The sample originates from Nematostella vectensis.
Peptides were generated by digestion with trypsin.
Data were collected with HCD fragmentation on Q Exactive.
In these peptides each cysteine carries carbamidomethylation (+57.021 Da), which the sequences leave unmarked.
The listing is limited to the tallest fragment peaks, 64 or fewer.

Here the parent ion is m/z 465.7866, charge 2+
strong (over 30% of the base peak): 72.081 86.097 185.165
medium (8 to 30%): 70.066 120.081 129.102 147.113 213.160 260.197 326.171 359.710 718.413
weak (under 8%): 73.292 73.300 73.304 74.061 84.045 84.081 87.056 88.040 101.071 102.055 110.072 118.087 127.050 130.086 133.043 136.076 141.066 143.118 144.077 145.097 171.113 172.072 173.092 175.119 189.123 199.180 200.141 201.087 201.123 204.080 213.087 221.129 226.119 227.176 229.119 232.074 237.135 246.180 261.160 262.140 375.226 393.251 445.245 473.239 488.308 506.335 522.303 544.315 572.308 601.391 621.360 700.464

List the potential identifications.
#1 IVPDLFVK | almost certain, 99%

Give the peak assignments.
- y1, 147.11
- y2, 246.18
- y3, 393.25
- y4, 506.34
- y5, 621.36
- y6, 718.41
- y6++, 359.71
- b2, 213.16
- y1-H2O, 129.10
- y1-NH3, 130.09
- a2, 185.17
- DL-CO internal, 201.12
- PD internal, 213.09
- DL internal, 229.12
- LF internal, 261.16
- PDL internal, 326.17
- PDLF internal, 473.24
- PDLFV internal, 572.31
- imm(P), 70.07
- imm(V), 72.08
- imm(K-NH3), 84.08
- imm(L/I), 86.10
- imm(D), 88.04
- imm(F), 120.08

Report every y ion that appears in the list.
y1, y2, y3, y4, y5 and y6.

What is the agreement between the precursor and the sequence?
The theoretical m/z is 465.7866, which gives an error of 0.0 ppm.